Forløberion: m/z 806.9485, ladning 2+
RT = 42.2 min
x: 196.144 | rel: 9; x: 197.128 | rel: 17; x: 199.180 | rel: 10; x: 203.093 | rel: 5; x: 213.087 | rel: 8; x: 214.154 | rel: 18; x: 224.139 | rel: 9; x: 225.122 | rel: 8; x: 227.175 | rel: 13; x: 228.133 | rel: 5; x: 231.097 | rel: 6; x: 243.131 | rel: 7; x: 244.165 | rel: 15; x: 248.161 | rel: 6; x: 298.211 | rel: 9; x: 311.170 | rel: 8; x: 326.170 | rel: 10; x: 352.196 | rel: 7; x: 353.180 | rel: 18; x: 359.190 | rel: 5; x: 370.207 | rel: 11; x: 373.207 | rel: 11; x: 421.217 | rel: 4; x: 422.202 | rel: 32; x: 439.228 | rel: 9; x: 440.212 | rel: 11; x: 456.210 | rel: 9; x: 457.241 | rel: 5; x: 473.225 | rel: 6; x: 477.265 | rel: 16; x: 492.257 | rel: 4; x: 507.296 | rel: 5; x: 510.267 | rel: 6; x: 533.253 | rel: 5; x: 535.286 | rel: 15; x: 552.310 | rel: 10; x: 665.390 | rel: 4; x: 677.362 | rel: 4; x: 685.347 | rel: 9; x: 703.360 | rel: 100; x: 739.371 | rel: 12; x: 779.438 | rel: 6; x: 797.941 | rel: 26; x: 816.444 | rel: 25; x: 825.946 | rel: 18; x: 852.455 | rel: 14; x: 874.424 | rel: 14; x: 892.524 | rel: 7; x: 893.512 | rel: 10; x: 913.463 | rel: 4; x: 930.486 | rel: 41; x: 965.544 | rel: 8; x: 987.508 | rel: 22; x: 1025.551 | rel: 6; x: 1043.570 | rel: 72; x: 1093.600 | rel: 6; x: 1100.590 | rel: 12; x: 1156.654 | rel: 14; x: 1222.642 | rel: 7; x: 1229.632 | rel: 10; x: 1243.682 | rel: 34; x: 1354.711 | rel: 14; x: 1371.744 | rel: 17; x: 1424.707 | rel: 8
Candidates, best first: {"QLQSILNLPETQTK": 0.99}
Modified residues: none | Formula: C70H121N19O24 | Calculated monoisotopic mass: 1611.8832 Da | Cleavages seen: 9 of 13 | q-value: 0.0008 | Protein match: Alpha,alpha-trehalose-phosphate synthase [UDP-forming] 5 (TPS5, O23617) | Species: Arabidopsis thaliana | Cleavage: one end was not made by the enzyme | Order not shown by the fragments: Q1-L2, P9-E10, T11-Q12, T13-K14
Identified fragments: internal-IL-CO = 199.180 | internal-ET-H2O = 213.087 | a2+ = 214.154 | b2-H2O+ = 224.139 | b2-NH3+ = 225.122 | internal-IL = 227.175 | internal-LN = 228.133 | internal-ET = 231.097 | y2+ = 248.161 | b3-H2O+ = 352.196 | b3-NH3+ = 353.180 | y3-NH3+ = 359.190 | b3+ = 370.207 | b4-H2O+ = 439.228 | b4-NH3+ = 440.212 | internal-PETQ = 456.210 | b4+ = 457.241 | y4+ = 477.265 | b5-H2O+ = 552.310 | b6-H2O+ = 665.390 | y6-H2O+ = 685.347 | y6+ = 703.360 | b7-H2O+ = 779.438 | prec-H2O++ = 797.941 | y7+ = 816.444 | b8-H2O+ = 892.524 | b8-NH3+ = 893.512 | y8-NH3+ = 913.463 | y8+ = 930.486 | y9-H2O+ = 1025.551 | y9+ = 1043.570 | y10+ = 1156.654 | y11+ = 1243.682 | y12-NH3+ = 1354.711 | y12+ = 1371.744

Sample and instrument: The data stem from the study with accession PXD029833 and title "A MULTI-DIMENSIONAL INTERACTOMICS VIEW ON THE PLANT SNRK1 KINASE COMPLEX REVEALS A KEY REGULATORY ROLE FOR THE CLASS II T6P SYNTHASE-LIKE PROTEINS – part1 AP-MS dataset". Organism(s): Arabidopsis thaliana. The digest was prepared with trypsin.